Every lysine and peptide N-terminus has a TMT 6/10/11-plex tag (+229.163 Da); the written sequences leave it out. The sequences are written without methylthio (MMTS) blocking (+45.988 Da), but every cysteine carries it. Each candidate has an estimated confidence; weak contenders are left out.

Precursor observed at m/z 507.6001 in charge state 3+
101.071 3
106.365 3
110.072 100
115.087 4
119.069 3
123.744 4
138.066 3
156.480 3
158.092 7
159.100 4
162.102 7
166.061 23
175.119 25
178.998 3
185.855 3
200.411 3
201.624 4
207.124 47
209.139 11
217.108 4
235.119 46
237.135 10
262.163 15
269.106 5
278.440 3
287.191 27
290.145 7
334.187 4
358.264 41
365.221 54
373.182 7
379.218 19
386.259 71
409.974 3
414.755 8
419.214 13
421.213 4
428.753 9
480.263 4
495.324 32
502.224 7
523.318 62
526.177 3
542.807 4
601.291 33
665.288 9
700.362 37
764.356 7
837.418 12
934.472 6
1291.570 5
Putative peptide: GVHPHVVEM[Oxidation]DR
Chance of being right: 99%
Matched intensity: 79% | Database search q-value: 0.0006 | Source protein: Nebulette (NEBL, A0A5F9D632) | Residues: 824-834 | Protein's organism: Oryctolagus cuniculus | Neutral mass: 1519.778 Da | Order taken from the database: P4-H5, V7-E8
Matched peaks: 110.07 [imm H] | 158.09 [y1-NH3] | 175.12 [y1] | 207.12 [int HP-CO] | 209.14 [int VH-CO] | 235.12 [int HP] | 237.14 [int VH] | 262.16 [b3++] | 287.19 [b1] | 290.15 [y2] | 334.19 [int VHP] | 358.26 [a2] | 373.18 [y3-CH4SO] | 379.22 [b5++] | 386.26 [b2] | 428.75 [b6++] | 495.32 [a3] | 502.22 [y4-CH4SO] | 523.32 [b3] | 542.81 [b8++] | 601.29 [y5-CH4SO] | 665.29 [y5] | 700.36 [y6-CH4SO] | 764.36 [y6] | 837.42 [y7-CH4SO] | 934.47 [y8-CH4SO]

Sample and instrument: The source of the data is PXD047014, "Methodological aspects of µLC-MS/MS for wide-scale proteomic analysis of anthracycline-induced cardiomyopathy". The sample was obtained from Oryctolagus cuniculus. The sample: strain: New Zealand White; material: left ventricular myocardium; tmt channels: daunorubicin-treated and saline control, 3 animals each. Cleaved with trypsin. Mass spectrometer Q Exactive, fragmentation HCD.